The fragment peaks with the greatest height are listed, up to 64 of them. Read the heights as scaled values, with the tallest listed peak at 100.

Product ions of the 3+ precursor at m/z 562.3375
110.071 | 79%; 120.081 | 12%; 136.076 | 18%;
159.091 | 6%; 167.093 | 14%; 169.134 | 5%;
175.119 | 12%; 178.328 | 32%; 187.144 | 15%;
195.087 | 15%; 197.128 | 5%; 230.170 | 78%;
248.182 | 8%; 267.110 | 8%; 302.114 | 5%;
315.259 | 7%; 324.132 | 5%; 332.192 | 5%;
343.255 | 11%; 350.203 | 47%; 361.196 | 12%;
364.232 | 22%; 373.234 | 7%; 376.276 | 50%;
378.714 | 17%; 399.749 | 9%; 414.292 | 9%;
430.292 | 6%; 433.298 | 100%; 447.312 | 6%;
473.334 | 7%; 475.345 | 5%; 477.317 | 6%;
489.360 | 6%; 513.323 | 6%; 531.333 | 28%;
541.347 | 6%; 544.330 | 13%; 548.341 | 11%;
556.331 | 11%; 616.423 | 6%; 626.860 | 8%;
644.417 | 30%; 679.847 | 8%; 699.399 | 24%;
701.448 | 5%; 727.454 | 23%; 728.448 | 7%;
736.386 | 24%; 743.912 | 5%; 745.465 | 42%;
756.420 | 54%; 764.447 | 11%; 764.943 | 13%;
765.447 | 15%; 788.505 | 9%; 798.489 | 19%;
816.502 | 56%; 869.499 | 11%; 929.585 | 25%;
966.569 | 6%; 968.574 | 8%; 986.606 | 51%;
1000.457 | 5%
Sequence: [+229.1629]-ISTITALGHEGK[+229.1629]
Confidence in the match: near certain
Theoretical neutral mass: 1683.9925 Da; Share of listed intensity explained: 71%; Organism: Homo sapiens; Residues the ladder does not order: S2-T3, H9-E10
Peak identities: y2 at 433.30 | imm H at 110.07 | intact tag at 230.17 | b6 at 816.50 | y5 at 756.42 | b8 at 986.61 | y1 at 376.28 | y4^2 at 350.20 | b5 at 745.47 | b4 at 644.42 | b3 at 531.33 | b7 at 929.59 | y4 at 699.40 | b5-18 at 727.45 | b6-18 at 798.49 | y5^2 at 378.71 | int. GH at 195.09 | int. GH-28 at 167.09 | y3-18 at 544.33 | y6 at 869.50 | b1 at 343.26 | parent-18^3 at 556.33 | a6 at 788.51 | int. HE at 267.11 | b10^2 at 626.86 | a1 at 315.26 | a4 at 616.42 | b3-18 at 513.32 | int. GHE at 324.13

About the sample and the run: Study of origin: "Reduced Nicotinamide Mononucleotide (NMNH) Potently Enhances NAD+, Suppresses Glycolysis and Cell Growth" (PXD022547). The specimen is from Homo sapiens. Recorded for this sample: material: cultured cells. Cleaved with trypsin. How were the spectra acquired? On Orbitrap Fusion Lumos, using HCD.